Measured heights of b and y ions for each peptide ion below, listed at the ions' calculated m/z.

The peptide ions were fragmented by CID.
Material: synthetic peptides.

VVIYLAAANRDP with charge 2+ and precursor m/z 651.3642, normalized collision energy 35
199.144|5 b2
312.228|14 b3
387.199|5 y3
475.292|24 b4
536.319|10 b10++
552.296|29 y10++
572.279|86 y5
588.376|67 b5
593.833|24 b11++
643.316|76 y6
659.413|33 b6
714.353|100 y7
730.450|62 b7
827.437|43 y8
990.500|33 y9
1103.584|14 y10

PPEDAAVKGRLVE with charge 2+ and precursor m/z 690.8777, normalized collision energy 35
324.155|6 b3
439.182|32 b4
471.790|5 y9++
510.219|6 b5
511.275|11 b10++
516.314|3 y4
529.304|8 y10++
567.817|14 b11++
573.336|29 y5
581.257|9 b6
593.825|10 y11++
617.351|75 b12++
642.351|100 y12++
680.325|5 b7
701.430|21 y6
800.499|19 y7
808.420|10 b8
865.441|1 b9
871.536|18 y8
942.573|41 y9
1021.543|1 b10
1057.600|13 y10
1186.643|7 y11
1283.695|7 y12

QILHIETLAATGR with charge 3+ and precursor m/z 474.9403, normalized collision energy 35
175.119|7 y1
232.140|6 y2
238.135|3 y5++
242.150|1 b2
294.677|5 y6++
333.188|14 y3
345.201|3 y7++
355.234|2 b3
367.713|4 b6++
404.225|33 y4
409.722|17 y8++
418.237|14 b7++
466.264|35 y9++
474.779|1 b8++
475.262|3 y5
492.293|2 b4
510.298|15 b9++
534.793|2 y10++
545.816|5 b10++
588.346|100 y6
591.336|9 y11++
596.340|14 b11++
605.377|4 b5
624.851|3 b12++
647.878|3 y12++
689.394|8 y7
734.420|2 b6
818.437|7 y8
835.467|4 b7
931.521|4 y9
948.551|1 b8

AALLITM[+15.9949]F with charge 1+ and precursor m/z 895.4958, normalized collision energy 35
256.166|2 b3
313.122|6 y2
369.250|24 b4
414.169|45 y3
482.334|37 b5
527.253|31 y4
583.381|31 b6
640.337|32 y5
730.417|100 b7
753.422|31 y6
824.459|3 y7

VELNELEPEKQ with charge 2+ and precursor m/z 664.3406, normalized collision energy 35
229.118|8 b2
275.171|7 y2
315.658|2 y5++
342.202|12 b3
372.200|5 y6++
404.214|4 y3
436.722|5 y7++
456.245|5 b4
493.743|7 y8++
501.267|100 y4
550.285|33 y9++
585.288|25 b5
591.306|24 b10++
614.806|17 y10++
630.309|39 y5
698.372|14 b6
743.393|15 y6
827.415|55 b7
872.436|19 y7
924.467|65 b8
986.479|15 y8
1053.510|14 b9
1099.563|22 y9
1181.605|22 b10
1228.606|2 y10

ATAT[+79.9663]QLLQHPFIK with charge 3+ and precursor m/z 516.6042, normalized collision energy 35
173.092|11 b2
244.129|1 b3
252.663|3 y4++
260.197|2 y2
321.192|6 y5++
385.221|6 y6++
407.265|2 y3
441.763|29 y7++
498.305|32 y8++
504.318|17 y4
553.202|11 b5
562.335|16 y9++
641.377|8 y5
644.808|4 b11++
652.842|13 y10++
666.286|5 b6
688.360|100 y11++
701.350|5 b12++
738.884|14 y12++
769.436|5 y6
882.520|1 y7

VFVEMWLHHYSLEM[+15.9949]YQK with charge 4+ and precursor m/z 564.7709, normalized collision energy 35
219.621|11 y3++
247.144|9 b2
414.202|1 y6++
438.235|2 y3
477.229|2 b11+++
539.250|2 y8++
550.929|1 y12+++
557.938|1 b13+++
585.270|3 y4
590.292|1 b9++
594.609|4 y13+++
607.779|3 y9++
637.624|9 y14+++
670.646|100 y15+++
671.824|57 b10++
676.309|3 y10++
714.313|6 y5
715.340|4 b11++
719.669|11 y16+++
732.851|4 y11++
771.882|2 b12++
825.890|2 y12++
827.397|2 y6
836.403|3 b13++
891.411|5 y13++
909.921|3 b14++
955.932|2 y14++

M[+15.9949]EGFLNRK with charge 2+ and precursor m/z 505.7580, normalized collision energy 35
277.085|24 b2
303.214|12 y2
334.107|24 b3
367.719|53 y6++
417.257|41 y3
432.240|29 y7++
432.705|24 b7++
481.175|24 b4
530.341|47 y4
677.409|29 y5
734.431|100 y6
863.473|6 y7
864.403|12 b7

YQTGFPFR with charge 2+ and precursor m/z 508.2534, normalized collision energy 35
175.119|6 y1
292.129|65 b2
322.187|3 y2
393.177|12 b3
419.240|29 y3
426.722|5 y7++
450.198|4 b4
566.309|6 y4
597.267|11 b5
623.330|24 y5
724.378|100 y6
841.388|2 b7

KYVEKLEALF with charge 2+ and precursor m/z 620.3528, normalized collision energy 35
279.170|9 y2
292.166|7 b2
324.689|1 b5++
350.207|2 y3
381.231|2 b6++
391.234|12 b3
445.753|5 b7++
474.774|2 y8++
479.250|4 y4
481.271|9 b8++
520.277|21 b4
537.813|100 b9++
556.305|7 y9++
592.334|5 y5
648.372|13 b5
720.429|10 y6
761.456|12 b6
849.472|12 y7
890.498|15 b7
948.540|31 y8
961.535|18 b8
1074.619|9 b9
1111.603|44 y9

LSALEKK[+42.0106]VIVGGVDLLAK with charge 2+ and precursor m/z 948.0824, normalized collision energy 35
272.160|1 b3
331.234|4 y3
385.245|3 b4
444.318|18 y4
492.808|2 y10++
512.824|2 b9++
514.287|8 b5
542.342|2 y11++
559.345|10 y5
562.358|2 b10++
619.379|3 b12++
627.395|2 y12++
642.382|7 b6
658.413|3 y6
668.914|2 b13++
691.443|18 y13++
715.435|23 y7
726.427|12 b14++
755.964|7 y14++
772.456|100 y8
782.969|7 b15++
812.488|54 b7
839.511|4 b16++
848.024|18 y16++
871.525|60 y9
875.030|6 b17++
891.540|5 y17++
911.556|57 b8
984.609|76 y10
1024.640|41 b9
1083.677|68 y11
1123.708|65 b10
1180.730|16 b11
1237.751|3 b12
1253.783|65 y12
1336.820|13 b13
1381.878|22 y13
1451.847|23 b14
1510.920|10 y14
1564.931|8 b15
1624.004|1 y15
1678.015|9 b16
1749.052|4 b17

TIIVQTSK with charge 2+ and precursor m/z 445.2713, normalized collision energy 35
215.139|29 b2
328.223|7 b3
335.193|2 y3
338.205|3 y6++
427.292|8 b4
463.251|4 y4
562.320|17 y5
675.404|100 y6

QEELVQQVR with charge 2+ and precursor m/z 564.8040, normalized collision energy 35
175.119|5 y1
258.108|5 b2
274.187|12 y2
315.190|1 y5++
371.732|3 y6++
387.151|6 b3
402.246|33 y3
436.253|5 y7++
500.235|6 b4
500.775|2 y8++
530.305|100 y4
599.304|7 b5
629.373|43 y5
727.362|3 b6
742.457|12 y6
855.421|2 b7
871.500|12 y7
954.489|5 b8